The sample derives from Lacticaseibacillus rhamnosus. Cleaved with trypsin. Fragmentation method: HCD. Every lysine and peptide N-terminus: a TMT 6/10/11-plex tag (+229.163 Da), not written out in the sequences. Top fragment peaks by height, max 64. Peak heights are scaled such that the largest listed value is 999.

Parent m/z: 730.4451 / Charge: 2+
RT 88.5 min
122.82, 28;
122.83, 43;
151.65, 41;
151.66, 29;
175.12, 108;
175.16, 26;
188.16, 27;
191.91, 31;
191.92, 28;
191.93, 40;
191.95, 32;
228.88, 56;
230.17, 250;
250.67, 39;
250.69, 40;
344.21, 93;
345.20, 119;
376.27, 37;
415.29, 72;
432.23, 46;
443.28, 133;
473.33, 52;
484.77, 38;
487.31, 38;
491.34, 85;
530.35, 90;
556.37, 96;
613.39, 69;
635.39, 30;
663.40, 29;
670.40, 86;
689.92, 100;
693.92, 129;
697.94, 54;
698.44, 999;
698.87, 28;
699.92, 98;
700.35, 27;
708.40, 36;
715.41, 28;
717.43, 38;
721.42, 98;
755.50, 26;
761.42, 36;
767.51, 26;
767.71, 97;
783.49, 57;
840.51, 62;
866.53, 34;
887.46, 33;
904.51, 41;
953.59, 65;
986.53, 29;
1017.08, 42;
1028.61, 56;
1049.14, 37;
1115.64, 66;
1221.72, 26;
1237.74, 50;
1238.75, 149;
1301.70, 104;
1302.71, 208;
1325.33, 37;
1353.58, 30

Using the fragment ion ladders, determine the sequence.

A neutral mass of 1458.876 Da follows from the precursor at m/z 730.4451 with charge 2+.

Stepping through the y ions from the C-terminus, beginning from water plus a proton (19.018):
y1 376.27: +357.25 = K(+229.16)
y2 473.33: +97.06 = P
y3 530.35: +57.02 = G
y ion 904.51: +374.16 = a stretch of undetermined residues
Subtract the last y ion from the whole peptide (MH+): 555.37 = a stretch of undetermined residues

b-ion ladder, read starting at the N-terminus, from a single proton (1.007):
b1 344.21: +343.20 = N with the terminal +229.16
b2 443.28: +99.07 = V
b3 556.37: +113.09 = L/I
b4 670.40: +114.03 = N
b5 783.49: +113.09 = L/I

Joining the ladders at b 783.49 and y 530.35: 147.05 = M(+15.99)

The peptide assignment is NVINLM(+15.99)GPK, for which the calculated mass is 1458.863 Da. Note that the steps do not separate L from I.

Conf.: high, 90%
Peak assignments:
- 230.17: whole tag
- 344.21: b1
- 376.27: y1
- 415.29: a2
- 443.28: b2
- 473.33: y2
- 530.35: y3
- 556.37: b3
- 613.39: y4-CH4SO
- 670.40: b4
- 698.44: precursor-CH4SO²⁺
- 755.50: a5
- 783.49: b5
- 840.51: y6-CH4SO
- 866.53: b6-CH4SO
- 904.51: y6
- 953.59: y7-CH4SO
Another precursor seems to contribute: DSPTLGSVVTVR/2 at m/z 730.42, with y1 175.12, b2 432.23, y7 717.43, b7 887.46, b8 986.53, y10 1028.61, y11 1115.64